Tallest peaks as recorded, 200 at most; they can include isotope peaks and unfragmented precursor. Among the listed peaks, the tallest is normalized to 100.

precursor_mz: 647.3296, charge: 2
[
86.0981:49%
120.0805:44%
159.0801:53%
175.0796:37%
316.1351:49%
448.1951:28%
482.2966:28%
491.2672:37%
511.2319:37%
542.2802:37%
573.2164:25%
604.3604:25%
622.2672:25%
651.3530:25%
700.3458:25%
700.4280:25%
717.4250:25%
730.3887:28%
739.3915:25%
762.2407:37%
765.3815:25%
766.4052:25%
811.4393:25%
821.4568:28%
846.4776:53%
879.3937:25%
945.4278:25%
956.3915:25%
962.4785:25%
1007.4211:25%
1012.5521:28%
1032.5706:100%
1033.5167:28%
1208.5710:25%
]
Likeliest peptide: NFWELLMNVK - confident, 99%
Modifications: none; Precursor error: -10.9 ppm; Cleavages seen: 5 of 9; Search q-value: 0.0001; Protein match: Integral membrane protein 2C (ITM2C, Q9NQX7); Observed mass: 1292.645 Da
Assigned peaks: 86.10 (Imm-L/I), 120.08 (Imm-F), 448.20 (b3), 491.27 (y4), 604.36 (y5), 717.43 (y6), 846.48 (y7), 1032.57 (y8)

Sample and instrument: Sample species: Homo sapiens. iPSC (585A1) protein digest analysed without prefractionation on a 2-m monolithic silica C18 capillary column, TripleTOF 5600; searched with ProteinPilot, X!Tandem and Comet against UniProt/Swiss-Prot human, 1% FDR. Sample details: strain: 585A1 induced pluripotent stem cell line; material: cells. Digestion protease: trypsin. The spectra were recorded on TripleTOF 5600.